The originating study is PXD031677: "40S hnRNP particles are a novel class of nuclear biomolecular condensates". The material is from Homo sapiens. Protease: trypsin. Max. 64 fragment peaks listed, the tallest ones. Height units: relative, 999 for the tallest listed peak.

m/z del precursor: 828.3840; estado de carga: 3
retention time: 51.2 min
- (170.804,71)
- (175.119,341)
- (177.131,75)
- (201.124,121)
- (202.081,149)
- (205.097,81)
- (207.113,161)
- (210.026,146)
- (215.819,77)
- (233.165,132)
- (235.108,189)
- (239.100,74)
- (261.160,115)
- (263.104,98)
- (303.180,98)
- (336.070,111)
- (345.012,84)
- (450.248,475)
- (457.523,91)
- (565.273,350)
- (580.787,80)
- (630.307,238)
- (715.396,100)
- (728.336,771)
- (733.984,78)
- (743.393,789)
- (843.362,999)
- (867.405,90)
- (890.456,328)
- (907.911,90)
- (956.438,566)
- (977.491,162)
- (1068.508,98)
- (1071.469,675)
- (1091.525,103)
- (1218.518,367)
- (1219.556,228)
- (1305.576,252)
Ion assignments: 175.119: y1+ | 303.180: y2+ | 450.248: y3+ | 565.273: y4+ | 728.336: y5+ | 843.362: y6+ | 956.438: y7+ | 1071.469: y8+ | 1305.576: y10+ | 630.307: b6+ | 743.393: b7+ | 890.456: b8+ | 977.491: b9+ | 1091.525: b10+ | 580.787: b11-H2O++ | 715.396: a7+ | 202.081: internal SN | 207.113: internal FS-CO | 233.165: internal IF-CO | 235.108: internal FS | 261.160: internal IF | 263.104: internal FD
Call: KSDVEAIFSNSSFDLDYDFQR (0.99)
Calculated mass: 2482.1288 Da
Precursor mass error: +0.5 ppm
Cleavages seen: 14 of 20
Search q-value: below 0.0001
From protein: Isoform 3 of Heterogeneous nuclear ribonucleoproteins C1/C2 (HNRNPC, P07910-3)
Position in protein: 30-50
Species: Homo sapiens